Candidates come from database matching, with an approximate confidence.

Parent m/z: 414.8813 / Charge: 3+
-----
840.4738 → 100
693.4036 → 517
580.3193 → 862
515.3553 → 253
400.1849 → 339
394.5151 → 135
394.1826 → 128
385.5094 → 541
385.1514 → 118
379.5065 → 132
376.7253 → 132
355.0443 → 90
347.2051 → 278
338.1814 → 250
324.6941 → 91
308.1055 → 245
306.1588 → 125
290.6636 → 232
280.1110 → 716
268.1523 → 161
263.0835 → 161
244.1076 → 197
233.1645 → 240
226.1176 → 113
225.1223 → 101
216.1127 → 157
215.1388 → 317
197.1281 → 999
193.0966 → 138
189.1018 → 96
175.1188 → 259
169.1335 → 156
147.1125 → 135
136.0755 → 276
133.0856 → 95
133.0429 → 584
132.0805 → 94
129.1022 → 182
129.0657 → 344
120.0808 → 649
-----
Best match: EIC[Carbamidomethyl]FLGK[Carbamidomethyl]YR
Match probability: 0.75
Explained peaks:
imm. F: 120.0808
imm. C(cam): 133.0429
imm. Y: 136.0755
y1: 175.1188
a2: 215.1388
b2-H2O: 225.1223
y4++: 290.6636
y2: 338.1814
y5++: 347.2051
b3-H2O: 385.1514
y4: 580.3193
y5: 693.4036
y6: 840.4738

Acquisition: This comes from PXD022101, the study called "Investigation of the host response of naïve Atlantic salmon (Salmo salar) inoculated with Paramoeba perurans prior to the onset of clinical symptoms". The sample originates from Salmo salar. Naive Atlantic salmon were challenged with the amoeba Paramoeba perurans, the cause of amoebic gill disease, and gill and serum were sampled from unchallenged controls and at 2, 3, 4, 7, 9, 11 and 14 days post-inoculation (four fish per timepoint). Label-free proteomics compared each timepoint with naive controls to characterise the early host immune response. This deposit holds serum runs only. Digested with trypsin. The instrument in this experiment was Q Exactive; ions were fragmented by HCD.